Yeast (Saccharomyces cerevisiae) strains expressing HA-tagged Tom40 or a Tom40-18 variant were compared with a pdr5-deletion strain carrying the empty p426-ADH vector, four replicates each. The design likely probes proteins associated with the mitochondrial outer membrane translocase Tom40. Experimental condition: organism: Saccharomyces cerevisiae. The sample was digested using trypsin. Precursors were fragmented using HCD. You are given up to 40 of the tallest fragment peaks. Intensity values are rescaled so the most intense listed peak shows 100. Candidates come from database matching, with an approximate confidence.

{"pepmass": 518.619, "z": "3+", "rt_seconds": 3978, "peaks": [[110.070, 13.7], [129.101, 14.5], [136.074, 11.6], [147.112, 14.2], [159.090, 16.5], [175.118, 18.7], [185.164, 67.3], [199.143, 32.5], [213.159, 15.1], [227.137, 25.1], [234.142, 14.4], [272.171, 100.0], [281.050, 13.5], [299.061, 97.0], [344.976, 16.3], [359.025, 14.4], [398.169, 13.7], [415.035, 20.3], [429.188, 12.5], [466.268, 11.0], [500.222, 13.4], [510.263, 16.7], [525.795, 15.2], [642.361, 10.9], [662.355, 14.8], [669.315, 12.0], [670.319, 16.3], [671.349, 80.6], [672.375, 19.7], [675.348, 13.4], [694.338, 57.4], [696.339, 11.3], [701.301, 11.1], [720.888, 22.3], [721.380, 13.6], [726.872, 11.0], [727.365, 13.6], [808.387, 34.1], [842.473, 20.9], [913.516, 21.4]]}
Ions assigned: y1 +K (147.112) | y2 +S (234.142) | y6 (642.361) | y8 +SI (842.473) | y9 +A (913.516) | y10^2 +H (525.795) | y13^2 +SGF (671.349) | y14^2 +V (720.888) | b2 +LV (213.159) | y1-H2O (129.101) | y4-H2O (466.268) | y13-H2O^2 (662.355) | a2 (185.164) | internal SGFH (429.188) | immonium H (110.070)
Candidate sequences:
* LVSGFHASIGTHLSK (prob. 99%)
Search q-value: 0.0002